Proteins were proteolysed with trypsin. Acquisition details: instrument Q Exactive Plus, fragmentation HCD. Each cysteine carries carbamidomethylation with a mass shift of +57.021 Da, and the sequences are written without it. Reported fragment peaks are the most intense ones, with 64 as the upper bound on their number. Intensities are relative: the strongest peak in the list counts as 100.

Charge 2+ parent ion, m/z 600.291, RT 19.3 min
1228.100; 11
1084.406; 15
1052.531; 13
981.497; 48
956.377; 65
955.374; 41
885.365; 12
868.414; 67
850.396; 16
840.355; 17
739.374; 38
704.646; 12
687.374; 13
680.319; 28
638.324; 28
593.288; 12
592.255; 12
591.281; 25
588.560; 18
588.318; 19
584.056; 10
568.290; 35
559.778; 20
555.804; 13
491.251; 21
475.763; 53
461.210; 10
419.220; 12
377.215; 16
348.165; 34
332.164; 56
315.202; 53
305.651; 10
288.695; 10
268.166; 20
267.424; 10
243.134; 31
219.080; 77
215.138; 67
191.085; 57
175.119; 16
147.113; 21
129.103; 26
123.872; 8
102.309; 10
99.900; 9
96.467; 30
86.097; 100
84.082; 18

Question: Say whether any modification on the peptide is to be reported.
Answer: Yes. Present: oxidation on M1.

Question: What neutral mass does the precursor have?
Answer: The m/z less the proton mass (1.00728), all multiplied by 2, is 1198.567 Da.

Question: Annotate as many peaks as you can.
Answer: 147.113 [y1 +K]; 315.202 [y3 +PA]; 638.324 [y6 +GEH]; 739.374 [y7 +T]; 868.414 [y8 +E]; 981.497 [y9 +L]; 491.251 [y9^2]; 1052.531 [y10 +A]; 219.080 [b2 +M(ox)A]; 332.164 [b3 +L]; 461.210 [b4 +E]; 885.365 [b8]; 129.103 [y1-H2O]; 850.396 [y8-H2O]; 268.166 [b3-CH4SO]; 191.085 [a2]; 568.290 [precursor-CH4SO^2]; 591.281 [precursor-H2O^2]; 215.138 [int(LE-CO)]; 243.134 [int(LE)]; 84.082 [immonium K-NH3]; 86.097 [immonium L/I]

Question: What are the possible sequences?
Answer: M(ox)ALETGEHPAK, high, 99%

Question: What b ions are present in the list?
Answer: b2, b3, b4 and b8.

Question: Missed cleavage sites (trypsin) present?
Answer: It has none.

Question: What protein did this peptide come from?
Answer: pyrroline-5-carboxylate reductase (WBGene00106938, A0A2A6CFQ0, Pristionchus pacificus), residues 166 to 176.